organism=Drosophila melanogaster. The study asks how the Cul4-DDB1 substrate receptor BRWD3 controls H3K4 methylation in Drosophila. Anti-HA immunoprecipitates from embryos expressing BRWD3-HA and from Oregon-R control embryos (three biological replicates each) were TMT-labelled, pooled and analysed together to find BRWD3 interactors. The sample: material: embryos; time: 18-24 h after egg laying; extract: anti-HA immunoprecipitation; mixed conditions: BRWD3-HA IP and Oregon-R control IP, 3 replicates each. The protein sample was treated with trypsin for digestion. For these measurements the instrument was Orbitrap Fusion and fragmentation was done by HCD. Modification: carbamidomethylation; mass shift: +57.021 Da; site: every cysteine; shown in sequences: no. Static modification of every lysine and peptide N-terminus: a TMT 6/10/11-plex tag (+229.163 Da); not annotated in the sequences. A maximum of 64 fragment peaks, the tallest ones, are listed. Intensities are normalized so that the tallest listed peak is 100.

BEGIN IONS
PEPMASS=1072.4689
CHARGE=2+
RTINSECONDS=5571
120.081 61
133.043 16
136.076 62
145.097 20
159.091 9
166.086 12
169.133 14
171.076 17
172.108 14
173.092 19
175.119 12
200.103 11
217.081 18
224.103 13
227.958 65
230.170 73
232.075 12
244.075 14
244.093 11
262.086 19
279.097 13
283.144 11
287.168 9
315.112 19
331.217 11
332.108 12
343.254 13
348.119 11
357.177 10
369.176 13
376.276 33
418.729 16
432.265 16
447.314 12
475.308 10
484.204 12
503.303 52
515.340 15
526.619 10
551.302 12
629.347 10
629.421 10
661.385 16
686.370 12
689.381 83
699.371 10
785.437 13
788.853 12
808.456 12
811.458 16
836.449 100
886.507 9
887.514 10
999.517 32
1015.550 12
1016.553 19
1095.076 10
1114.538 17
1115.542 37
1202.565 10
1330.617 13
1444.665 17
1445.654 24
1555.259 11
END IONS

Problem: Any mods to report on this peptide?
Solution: Modifications to report: none.

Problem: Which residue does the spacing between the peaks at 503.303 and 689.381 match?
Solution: For a gap of 186.078, the match is tryptophan (W), with residue mass 186.079.

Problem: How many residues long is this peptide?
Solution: 16 residues in total.

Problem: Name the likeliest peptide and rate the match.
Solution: TTAWFYDSENMACTAF
Reliability: secure, 99%
Other possibilities: none in contention

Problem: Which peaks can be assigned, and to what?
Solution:
y1 166.086
b1 331.217
b2 432.265
b3 503.303
b4 689.381
b5 836.449
b6 999.517
b7 1114.538
b9 1330.617
b10 1444.665
a3 475.308
a4 661.385
a5 808.456
int(DSE) 332.108
immonium F 120.081
immonium C(cam) 133.043
immonium Y 136.076
immonium W 159.091
intact tag 230.170